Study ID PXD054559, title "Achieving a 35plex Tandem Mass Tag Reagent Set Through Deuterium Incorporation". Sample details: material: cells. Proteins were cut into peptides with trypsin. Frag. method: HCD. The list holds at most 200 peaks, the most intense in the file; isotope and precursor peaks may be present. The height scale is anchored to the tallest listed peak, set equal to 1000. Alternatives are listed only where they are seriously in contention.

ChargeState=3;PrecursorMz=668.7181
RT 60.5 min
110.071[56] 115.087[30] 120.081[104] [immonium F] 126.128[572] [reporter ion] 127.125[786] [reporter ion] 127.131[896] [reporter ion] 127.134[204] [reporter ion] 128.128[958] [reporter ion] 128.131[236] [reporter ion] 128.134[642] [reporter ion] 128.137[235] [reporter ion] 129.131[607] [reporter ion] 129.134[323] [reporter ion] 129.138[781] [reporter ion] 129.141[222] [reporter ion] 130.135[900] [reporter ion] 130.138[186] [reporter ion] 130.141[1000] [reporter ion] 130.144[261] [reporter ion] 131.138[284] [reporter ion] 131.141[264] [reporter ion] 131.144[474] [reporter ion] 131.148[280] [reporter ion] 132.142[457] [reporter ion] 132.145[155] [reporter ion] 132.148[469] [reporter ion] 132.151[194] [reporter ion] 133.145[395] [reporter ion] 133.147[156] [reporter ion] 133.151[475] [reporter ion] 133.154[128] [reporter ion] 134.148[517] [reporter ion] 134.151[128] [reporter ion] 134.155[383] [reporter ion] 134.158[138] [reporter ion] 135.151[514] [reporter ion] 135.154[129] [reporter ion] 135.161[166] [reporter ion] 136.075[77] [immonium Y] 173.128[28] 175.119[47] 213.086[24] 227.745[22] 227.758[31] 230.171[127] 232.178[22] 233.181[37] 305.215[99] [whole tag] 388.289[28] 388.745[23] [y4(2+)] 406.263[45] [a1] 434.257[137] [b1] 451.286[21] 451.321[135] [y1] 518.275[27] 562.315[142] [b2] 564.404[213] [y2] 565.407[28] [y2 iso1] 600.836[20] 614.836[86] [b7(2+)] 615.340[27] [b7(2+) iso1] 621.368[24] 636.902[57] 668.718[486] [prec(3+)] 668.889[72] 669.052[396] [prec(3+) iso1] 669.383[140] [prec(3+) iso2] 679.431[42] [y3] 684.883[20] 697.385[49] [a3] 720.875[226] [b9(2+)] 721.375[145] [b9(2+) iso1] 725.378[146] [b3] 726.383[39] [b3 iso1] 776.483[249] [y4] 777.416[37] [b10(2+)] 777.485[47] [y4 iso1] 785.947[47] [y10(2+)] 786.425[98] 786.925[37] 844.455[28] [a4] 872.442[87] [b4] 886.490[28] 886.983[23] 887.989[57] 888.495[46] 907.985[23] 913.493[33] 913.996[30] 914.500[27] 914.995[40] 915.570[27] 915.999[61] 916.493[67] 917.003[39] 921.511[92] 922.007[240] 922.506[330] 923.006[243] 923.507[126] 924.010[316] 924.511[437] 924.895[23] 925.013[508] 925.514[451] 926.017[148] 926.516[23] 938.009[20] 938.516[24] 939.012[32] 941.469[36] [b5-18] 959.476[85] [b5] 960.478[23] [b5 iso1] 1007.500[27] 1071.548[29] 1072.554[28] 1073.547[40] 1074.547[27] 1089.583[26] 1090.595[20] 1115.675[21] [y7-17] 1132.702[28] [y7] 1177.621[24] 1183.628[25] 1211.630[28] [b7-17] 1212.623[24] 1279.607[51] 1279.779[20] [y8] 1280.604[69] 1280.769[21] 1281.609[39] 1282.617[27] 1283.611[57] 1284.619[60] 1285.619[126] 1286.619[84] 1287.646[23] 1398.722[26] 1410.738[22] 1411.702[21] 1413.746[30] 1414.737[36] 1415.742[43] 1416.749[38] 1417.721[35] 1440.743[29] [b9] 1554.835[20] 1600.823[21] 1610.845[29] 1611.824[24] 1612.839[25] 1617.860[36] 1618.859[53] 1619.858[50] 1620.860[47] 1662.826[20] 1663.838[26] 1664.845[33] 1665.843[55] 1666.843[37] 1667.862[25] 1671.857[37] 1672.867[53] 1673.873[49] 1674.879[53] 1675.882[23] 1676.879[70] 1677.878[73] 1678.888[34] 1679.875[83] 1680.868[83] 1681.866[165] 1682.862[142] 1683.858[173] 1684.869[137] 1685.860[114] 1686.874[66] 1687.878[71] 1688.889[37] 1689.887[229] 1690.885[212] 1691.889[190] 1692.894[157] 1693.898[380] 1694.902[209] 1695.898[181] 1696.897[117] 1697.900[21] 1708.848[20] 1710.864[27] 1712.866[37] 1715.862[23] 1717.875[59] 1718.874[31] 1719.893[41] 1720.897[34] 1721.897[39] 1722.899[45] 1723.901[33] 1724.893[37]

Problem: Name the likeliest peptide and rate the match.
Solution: (+304.21)-EQYFSLRPDLK(+304.21) - very high, 99%

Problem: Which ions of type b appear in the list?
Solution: b1, b2, b3, b4, b5, b7, b9 and b10.